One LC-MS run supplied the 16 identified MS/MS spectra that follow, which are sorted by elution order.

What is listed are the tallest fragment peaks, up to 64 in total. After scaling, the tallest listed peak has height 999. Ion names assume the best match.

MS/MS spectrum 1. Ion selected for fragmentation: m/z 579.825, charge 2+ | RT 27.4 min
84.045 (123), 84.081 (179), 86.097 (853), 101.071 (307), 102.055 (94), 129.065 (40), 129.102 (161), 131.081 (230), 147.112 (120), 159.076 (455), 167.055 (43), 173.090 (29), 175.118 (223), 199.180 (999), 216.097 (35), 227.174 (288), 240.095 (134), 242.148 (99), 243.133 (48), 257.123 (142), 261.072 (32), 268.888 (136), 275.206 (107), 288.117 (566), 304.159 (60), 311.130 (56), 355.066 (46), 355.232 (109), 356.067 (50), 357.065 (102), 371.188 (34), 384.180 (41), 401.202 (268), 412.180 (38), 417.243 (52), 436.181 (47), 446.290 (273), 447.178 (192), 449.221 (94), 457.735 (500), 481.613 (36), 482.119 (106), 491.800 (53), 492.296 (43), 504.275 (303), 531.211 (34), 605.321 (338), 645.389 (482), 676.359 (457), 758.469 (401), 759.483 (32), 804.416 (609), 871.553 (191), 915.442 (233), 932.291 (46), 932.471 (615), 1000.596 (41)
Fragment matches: 175.118 y1 +R | 304.159 y2 +E | 417.243 y3 +I | 504.275 y4 +S | 605.321 y5 +T | 676.359 y6 +A | 804.416 y7 +Q | 932.471 y8 +Q | 227.174 b2 +LI | 355.232 b3 +Q | 915.442 y8-NH3 | 457.735 y8-H2O++ | 199.180 a2 | 173.090 int. AT | 242.148 int. IQ | 243.133 int. IE | 257.123 int. QQ | 84.045 E-H2O immonium | 86.097 L/I immonium | 101.071 Q immonium | 102.055 E immonium
Interpretation: LIQQATSIER, probability 0.90
Elemental formula: C49H87N15O17; Share of listed intensity explained: 57%; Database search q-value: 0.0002; From protein: Serine/threonine-protein kinase TOR1 (TOR1, P35169); Observed mass: 1157.635 Da

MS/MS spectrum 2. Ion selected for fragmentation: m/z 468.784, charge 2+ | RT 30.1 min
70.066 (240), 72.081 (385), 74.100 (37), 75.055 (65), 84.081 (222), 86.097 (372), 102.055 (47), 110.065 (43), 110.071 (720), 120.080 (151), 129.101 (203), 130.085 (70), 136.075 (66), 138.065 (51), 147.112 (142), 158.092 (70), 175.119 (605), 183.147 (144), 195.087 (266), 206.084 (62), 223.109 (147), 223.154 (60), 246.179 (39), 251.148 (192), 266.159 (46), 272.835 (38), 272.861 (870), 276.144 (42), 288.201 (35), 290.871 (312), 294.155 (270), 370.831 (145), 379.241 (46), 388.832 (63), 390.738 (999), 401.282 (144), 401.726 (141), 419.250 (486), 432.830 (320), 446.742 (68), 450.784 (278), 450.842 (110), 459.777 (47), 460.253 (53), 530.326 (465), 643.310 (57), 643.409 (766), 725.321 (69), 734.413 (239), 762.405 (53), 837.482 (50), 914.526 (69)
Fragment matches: 175.119 y1 +R | 288.201 y2 +L | 401.282 y3 +L | 530.326 y4 +E | 643.409 y5 +L | 390.738 y6++ +H | 837.482 y7 +G | 419.250 y7++ | 294.155 b3 +VGH | 158.092 y1-NH3 | 276.144 b3-H2O | 129.101 a2 | 266.159 a3 | 459.777 precursor-H2O++ | 195.087 int. GH | 223.154 int. HL-CO | 251.148 int. HL | 72.081 V immonium | 86.097 L/I immonium | 102.055 E immonium | 110.071 H immonium
Interpretation: VGHLELLR, probability 0.99
Elemental formula: C42H73N13O11; Share of listed intensity explained: 59%; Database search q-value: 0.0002; From protein: Uncharacterized protein YLR363W-A (YLR363W-A, Q3E747); Observed mass: 935.553 Da

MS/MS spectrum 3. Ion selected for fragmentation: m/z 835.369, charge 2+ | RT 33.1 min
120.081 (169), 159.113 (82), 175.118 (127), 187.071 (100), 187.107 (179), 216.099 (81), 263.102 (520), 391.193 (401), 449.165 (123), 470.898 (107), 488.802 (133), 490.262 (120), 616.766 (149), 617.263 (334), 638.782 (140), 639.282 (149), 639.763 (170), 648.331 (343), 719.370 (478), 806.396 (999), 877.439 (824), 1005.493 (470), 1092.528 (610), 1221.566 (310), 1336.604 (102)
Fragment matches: 175.118 y1 +R | 391.193 y3 +TD | 490.262 y4 +V | 648.331 y6 +SA | 719.370 y7 +A | 806.396 y8 +S | 877.439 y9 +A | 1005.493 y10 +Q | 1092.528 y11 +S | 1221.566 y12 +E | 1336.604 y13 +D | 263.102 b2 +FD | 449.165 b4 +AD | 187.071 int. DA | 216.099 int. SQ | 120.081 F immonium
Interpretation: FDADESQASASAVTDR, probability 0.99
Elemental formula: C67H104N20O30; Share of listed intensity explained: 80%; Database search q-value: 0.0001; From protein: U3 small nucleolar RNA-associated protein 16 (BUD21, Q08492); Observed mass: 1668.723 Da

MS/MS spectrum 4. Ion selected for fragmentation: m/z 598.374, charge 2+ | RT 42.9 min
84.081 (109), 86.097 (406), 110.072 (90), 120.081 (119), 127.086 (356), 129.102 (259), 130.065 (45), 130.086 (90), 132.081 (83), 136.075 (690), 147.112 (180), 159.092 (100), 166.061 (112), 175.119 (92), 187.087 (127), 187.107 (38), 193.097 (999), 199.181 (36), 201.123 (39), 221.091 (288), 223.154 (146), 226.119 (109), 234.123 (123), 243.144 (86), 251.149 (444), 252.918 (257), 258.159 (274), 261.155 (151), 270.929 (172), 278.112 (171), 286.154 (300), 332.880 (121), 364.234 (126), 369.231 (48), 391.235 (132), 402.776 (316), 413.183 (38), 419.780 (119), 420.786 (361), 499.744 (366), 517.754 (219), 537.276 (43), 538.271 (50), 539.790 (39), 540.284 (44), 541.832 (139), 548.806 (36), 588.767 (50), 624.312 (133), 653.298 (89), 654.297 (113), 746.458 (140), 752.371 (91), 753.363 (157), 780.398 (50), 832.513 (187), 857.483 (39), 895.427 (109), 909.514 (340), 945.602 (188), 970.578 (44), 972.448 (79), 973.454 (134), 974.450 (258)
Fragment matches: 147.112 y1 +K | 832.513 y8 | 945.602 y9 +I | 541.832 y10++ +H | 251.149 b2 +LH | 364.234 b3 +I | 129.102 y1-H2O | 130.086 y1-NH3 | 201.123 y2-NH3 | 223.154 a2 | 84.081 K-NH3 immonium | 86.097 L/I immonium | 110.072 H immonium
Interpretation: LHITSLTVLAK, probability 0.90
Elemental formula: C55H98N14O15; Share of listed intensity explained: 22%; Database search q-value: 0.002; From protein: 60S ribosome subunit biogenesis protein NIP7 (NIP7, Q08962); Observed mass: 1194.733 Da

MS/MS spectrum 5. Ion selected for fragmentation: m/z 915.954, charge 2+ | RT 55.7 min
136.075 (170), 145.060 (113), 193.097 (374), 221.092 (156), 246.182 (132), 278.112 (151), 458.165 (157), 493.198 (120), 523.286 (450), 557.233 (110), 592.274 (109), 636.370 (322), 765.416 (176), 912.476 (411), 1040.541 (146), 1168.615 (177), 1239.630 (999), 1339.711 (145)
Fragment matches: 246.182 y2 +VK | 523.286 y5 +GGY | 636.370 y6 +I | 765.416 y7 +E | 912.476 y8 +F | 1040.541 y9 +Q | 1168.615 y10 +Q | 1239.630 y11 +A | 221.092 b2 +GY | 278.112 b3 +G | 493.198 b5 +SQ | 592.274 b6 +V | 193.097 a2 | 145.060 int. GS | 136.075 Y immonium
Interpretation: GYGSQVAQQFEIGGYVK, probability 0.99
Elemental formula: C83H123N21O26; Share of listed intensity explained: 91%; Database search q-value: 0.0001; From protein: Replication factor A protein 2 (RFA2, P26754); Observed mass: 1829.893 Da

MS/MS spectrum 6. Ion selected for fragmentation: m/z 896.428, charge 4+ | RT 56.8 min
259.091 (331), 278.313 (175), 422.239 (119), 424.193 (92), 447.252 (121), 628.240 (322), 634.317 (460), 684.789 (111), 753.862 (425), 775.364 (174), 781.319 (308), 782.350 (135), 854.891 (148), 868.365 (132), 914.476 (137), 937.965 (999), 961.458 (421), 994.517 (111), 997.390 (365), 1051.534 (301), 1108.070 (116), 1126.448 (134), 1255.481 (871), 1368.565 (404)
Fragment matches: 422.239 y3 +FQK | 634.317 y5 +PD | 961.458 y8 +PTE | 753.862 y13++ | 937.965 y17++ | 994.517 y18++ +L | 1051.534 y19++ +N | 1108.070 y20++ +I | 424.193 b4 | 781.319 b7 +NNE | 868.365 b8 +S | 997.390 b9 +E | 1126.448 b10 +E | 1255.481 b11 +E | 628.240 b11++ | 1368.565 b12 +I | 684.789 b12++ | 854.891 b15++ +INL | 259.091 int. EE
Interpretation: HQASNNESEEEIINLPTIGPPVHDPTEPDFQK, probability 0.90
Elemental formula: C155H236N42O56; Share of listed intensity explained: 89%; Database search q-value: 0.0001; From protein: Membrane-anchored lipid-binding protein YSP2 (YSP2, Q06681); Observed mass: 3581.683 Da

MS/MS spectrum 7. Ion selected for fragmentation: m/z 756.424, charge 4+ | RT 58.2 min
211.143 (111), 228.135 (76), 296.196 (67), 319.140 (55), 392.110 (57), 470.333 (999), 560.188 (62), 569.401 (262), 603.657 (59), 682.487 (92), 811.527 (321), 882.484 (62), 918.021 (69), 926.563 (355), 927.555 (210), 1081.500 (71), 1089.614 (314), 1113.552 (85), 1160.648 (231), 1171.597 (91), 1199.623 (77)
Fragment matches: 470.333 y4 | 569.401 y5 +V | 682.487 y6 +L | 811.527 y7 +E | 926.563 y8 +D | 1089.614 y9 +Y | 1160.648 y10 +A | 228.135 b2 +LN | 882.484 b16++ | 211.143 int. PL | 296.196 int. PVV
Interpretation: LNDEEIKKPTDGKPVVVAYDELVPLIK, probability 0.90
Elemental formula: C138H228N32O43; Share of listed intensity explained: 78%; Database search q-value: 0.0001; From protein: Clustered mitochondria protein 1 (CLU1, Q03690); Observed mass: 3021.667 Da

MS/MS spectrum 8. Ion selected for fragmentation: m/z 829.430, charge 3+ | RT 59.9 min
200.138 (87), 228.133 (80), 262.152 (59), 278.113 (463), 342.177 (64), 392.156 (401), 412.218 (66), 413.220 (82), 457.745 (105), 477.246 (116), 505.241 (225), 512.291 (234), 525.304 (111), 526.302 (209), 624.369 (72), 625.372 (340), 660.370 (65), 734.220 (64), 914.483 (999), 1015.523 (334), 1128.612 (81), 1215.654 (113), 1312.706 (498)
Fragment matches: 262.152 y2 +SR | 512.291 y4 +HL | 914.483 y8 | 457.745 y8++ | 1015.523 y9 +T | 1128.612 y10 +L | 1215.654 y11 +S | 1312.706 y12 +P | 278.113 b2 +YN | 392.156 b3 +N | 505.241 b4 +I | 477.246 a4 | 200.138 int. NI-CO | 228.133 int. NI | 342.177 int. NNI | 412.218 int. LNSP
Interpretation: YNNIINAGLNSPSLTPSFAHLSR, probability 0.90
Elemental formula: C110H172N32O34; Share of listed intensity explained: 81%; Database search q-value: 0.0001; From protein: Protein ROD1 (ROD1, Q02805); Observed mass: 2485.268 Da

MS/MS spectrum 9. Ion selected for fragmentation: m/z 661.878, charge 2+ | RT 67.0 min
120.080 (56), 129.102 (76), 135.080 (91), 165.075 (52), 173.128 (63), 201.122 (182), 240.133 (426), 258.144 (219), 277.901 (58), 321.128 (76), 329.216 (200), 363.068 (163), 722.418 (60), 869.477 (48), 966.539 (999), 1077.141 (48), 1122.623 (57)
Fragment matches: 722.418 y6 | 869.477 y7 +F | 966.539 y8 +P | 1122.623 y10 +GV | 201.122 b2 +VT | 258.144 b3 +G | 240.133 b3-H2O | 173.128 a2 | 120.080 F immonium
Interpretation: VTGVPFSYLLAR, probability 0.90
Elemental formula: C63H99N15O16; Share of listed intensity explained: 73%; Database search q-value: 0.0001; From protein: DNA polymerase delta catalytic subunit (POL3, P15436); Observed mass: 1321.741 Da

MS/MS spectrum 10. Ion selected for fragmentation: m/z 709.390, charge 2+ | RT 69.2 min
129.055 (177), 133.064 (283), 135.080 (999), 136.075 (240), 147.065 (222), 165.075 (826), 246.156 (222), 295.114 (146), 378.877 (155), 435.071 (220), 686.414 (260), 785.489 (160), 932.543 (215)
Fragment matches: 246.156 y2 +AR | 686.414 y6 | 785.489 y7 +V | 932.543 y8 +F
Interpretation: LENEFVVLLDAR, probability 0.90
Elemental formula: C64H104N16O20; Share of listed intensity explained: 21%; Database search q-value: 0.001; From protein: Cell division control protein 53 (CDC53, Q12018); Observed mass: 1416.765 Da

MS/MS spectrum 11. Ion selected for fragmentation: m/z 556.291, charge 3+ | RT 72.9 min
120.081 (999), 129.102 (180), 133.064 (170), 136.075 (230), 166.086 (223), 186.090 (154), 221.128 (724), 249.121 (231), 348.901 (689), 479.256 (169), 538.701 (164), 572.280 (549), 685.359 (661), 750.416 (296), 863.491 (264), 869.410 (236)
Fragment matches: 479.256 y4 | 869.410 y7 +ENF | 572.280 b5 | 685.359 b6 +L | 129.102 y1-H2O | 120.081 F immonium | 136.075 Y immonium
Interpretation: HSLAYLLENFANFK, probability 0.90
Elemental formula: C79H115N19O21; Share of listed intensity explained: 51%; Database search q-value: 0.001; From protein: Exosome complex exonuclease RRP6 (RRP6, Q12149); Observed mass: 1665.851 Da

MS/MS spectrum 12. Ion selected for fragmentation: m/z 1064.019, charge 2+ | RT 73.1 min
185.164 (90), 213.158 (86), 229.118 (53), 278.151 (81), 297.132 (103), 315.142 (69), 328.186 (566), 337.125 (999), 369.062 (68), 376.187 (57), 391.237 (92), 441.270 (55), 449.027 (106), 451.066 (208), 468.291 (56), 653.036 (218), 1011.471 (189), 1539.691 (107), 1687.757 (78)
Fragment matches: 278.151 y2 +MK | 391.237 y3 +I | 1011.471 y8 | 1539.691 y13 | 213.158 b2 +IV | 328.186 b3 +D | 441.270 b4 +L | 185.164 a2 | 376.187 int. DLF
Interpretation: IVDLFNGDEIYNDEVIMK, probability 0.90
Elemental formula: C95H147N21O32S; Share of listed intensity explained: 40%; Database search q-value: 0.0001; From protein: Vacuolar protein sorting-associated protein 41 (VPS41, P38959); Observed mass: 2126.023 Da

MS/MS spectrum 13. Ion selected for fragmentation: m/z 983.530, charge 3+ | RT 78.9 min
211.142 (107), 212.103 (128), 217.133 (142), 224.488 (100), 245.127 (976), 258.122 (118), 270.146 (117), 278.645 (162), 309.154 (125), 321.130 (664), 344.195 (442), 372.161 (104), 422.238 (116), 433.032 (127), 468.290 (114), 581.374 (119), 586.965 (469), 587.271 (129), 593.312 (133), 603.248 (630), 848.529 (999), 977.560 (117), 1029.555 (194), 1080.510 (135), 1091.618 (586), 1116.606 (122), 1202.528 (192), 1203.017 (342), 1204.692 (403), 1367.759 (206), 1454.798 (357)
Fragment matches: 468.290 y4 | 581.374 y5 +L | 848.529 y8 +PAV | 977.560 y9 +E | 1091.618 y10 +N | 1204.692 y11 +L | 1367.759 y12 +Y | 1454.798 y13 +S | 212.103 b2 +NP | 309.154 b3 +P | 422.238 b4 +I | 1080.510 b10
Interpretation: NPPILEATEDLTSLSYLNEPAVLHAIK, probability 0.90
Elemental formula: C133H214N32O43; Share of listed intensity explained: 39%; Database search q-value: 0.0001; From protein: Myosin-2 (MYO2, P19524); Observed mass: 2947.568 Da

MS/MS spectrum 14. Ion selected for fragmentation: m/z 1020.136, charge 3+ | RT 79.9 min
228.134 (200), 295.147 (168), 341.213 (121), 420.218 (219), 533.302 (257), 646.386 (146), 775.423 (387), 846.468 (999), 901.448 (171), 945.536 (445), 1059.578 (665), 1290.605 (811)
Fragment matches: 420.218 y4 | 533.302 y5 +I | 646.386 y6 +I | 775.423 y7 +E | 846.468 y8 +A | 945.536 y9 +V | 1059.578 y10 +N | 228.134 int. LN
Interpretation: LSSFDFGNENEDEDEGTLNVAEIITSGR, probability 0.90
Elemental formula: C128H196N34O53; Share of listed intensity explained: 72%; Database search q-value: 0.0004; From protein: Actin-like protein ARP9 (ARP9, Q05123); Observed mass: 3057.386 Da

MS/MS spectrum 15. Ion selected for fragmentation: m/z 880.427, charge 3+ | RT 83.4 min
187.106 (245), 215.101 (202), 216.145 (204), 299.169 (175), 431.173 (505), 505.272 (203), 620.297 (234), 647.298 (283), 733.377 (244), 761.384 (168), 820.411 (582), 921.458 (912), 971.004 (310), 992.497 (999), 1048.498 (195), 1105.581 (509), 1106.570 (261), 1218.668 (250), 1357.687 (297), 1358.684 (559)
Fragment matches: 505.272 y4 | 620.297 y5 +D | 733.377 y6 +L | 820.411 y7 +S | 921.458 y8 +T | 992.497 y9 +A | 1105.581 y10 +L | 1218.668 y11 +L | 1048.498 y19++ | 215.101 b2 +DV | 431.173 b4 +TD | 187.106 a2 | 647.298 int. PSGEYL
Interpretation: DVTDIAWSPSGEYLLATSLDQTTR, probability 0.90
Elemental formula: C115H179N29O42; Share of listed intensity explained: 73%; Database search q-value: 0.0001; From protein: Elongator complex protein 2 (ELP2, P42935); Observed mass: 2638.259 Da

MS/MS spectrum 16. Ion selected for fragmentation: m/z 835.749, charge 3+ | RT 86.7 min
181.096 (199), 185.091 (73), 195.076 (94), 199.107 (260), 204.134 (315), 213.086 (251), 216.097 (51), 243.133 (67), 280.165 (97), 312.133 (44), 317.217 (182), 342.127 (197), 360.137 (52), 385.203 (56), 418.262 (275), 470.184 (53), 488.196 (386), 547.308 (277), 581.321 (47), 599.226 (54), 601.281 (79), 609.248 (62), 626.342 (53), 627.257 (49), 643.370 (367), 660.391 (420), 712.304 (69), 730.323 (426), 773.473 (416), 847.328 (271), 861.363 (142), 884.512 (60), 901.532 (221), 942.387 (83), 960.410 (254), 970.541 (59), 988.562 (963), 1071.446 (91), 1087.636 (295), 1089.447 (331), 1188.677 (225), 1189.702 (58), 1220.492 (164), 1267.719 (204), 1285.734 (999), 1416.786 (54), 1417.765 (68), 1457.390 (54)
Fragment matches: 204.134 y2 +GK | 317.217 y3 +L | 418.262 y4 +T | 547.308 y5 +E | 660.391 y6 +L | 773.473 y7 +L | 901.532 y8 +Q | 988.562 y9 +S | 1087.636 y10 +V | 1188.677 y11 +T | 1285.734 y12 +P | 643.370 y12++ | 1416.786 y13 +M | 360.137 b3 +ETE | 847.328 b8 | 960.410 b9 +I | 1089.447 b10 +E | 1220.492 b11 +M | 884.512 y8-NH3 | 970.541 y9-H2O | 1267.719 y12-H2O | 213.086 b2-H2O | 342.127 b3-H2O | 627.257 b6-H2O | 942.387 b9-H2O | 1071.446 b10-H2O | 181.096 int. PT-H2O | 185.091 int. PS | 199.107 int. PT | 216.097 int. SQ | 243.133 int. IE | 488.196 int. PSTSD | 601.281 int. PSTSDI
Interpretation: ETEPSTSDIEMPTVSQLLETLGK, probability 0.99
Elemental formula: C106H177N25O42S; Share of listed intensity explained: 86%; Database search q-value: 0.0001; From protein: Eukaryotic initiation factor 4F subunit p130 (TIF4632, P39936); Observed mass: 2504.225 Da

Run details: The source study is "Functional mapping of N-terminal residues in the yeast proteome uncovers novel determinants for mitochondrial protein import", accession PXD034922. Organism(s): Saccharomyces cerevisiae. The study tests whether N-terminal acetyltransferases NatA, NatB and NatC bind translating ribosomes that make specific sets of proteins, especially mitochondrial precursors for NatC. Protein A-tagged catalytic subunits (Ard1p, Nat3p, Mak3p) were immunoprecipitated by selective translating ribosome affinity purification, with an untagged strain as control. Co-purified proteins were identified by label-free LC-MS/MS in two independent experiments. Recorded for this sample: strain: BY4741; material: cells; genotype: NAT3-protein A tagged; treatment: bait Nat3p (NatB); extract: IgG affinity purification of translating ribosomes (sel-TRAP). Enzyme: trypsin. Run on Q Exactive, fragmented with HCD.